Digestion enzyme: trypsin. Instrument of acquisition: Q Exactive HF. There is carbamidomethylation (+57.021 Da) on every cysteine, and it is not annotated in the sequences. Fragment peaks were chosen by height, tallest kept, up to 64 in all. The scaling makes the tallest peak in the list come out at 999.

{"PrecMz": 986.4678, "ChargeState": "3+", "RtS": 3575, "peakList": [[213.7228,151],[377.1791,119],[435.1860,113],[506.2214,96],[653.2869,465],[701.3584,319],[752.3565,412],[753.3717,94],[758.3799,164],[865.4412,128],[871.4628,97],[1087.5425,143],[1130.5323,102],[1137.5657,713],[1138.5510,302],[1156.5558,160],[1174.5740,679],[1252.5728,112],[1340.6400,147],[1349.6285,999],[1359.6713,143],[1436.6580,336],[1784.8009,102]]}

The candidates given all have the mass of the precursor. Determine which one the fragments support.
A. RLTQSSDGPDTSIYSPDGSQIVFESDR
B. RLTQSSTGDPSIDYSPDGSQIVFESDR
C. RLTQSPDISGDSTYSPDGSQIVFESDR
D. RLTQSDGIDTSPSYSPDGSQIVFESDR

Answer D: RLTQSDGIDTSPSYSPDGSQIVFESDR. Ion types: b and y; matched: 9 for A, 10 for B, 9 for C and 14 for D.

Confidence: high
Ions assigned: 1349.6285 is y12, 1137.5657 is y10, 1174.5740 is b11, 653.2869 is y5, 752.3565 is y6, 1436.6580 is y13, 701.3584 is b6, 758.3799 is b7, 1156.5558 is b11-H2O, 1340.6400 is b13-H2O, 1087.5425 is b10, 865.4412 is y7, 377.1791 is y3, 435.1860 is SPSY internal, 1252.5728 is y11, 871.4628 is b8, 506.2214 is y4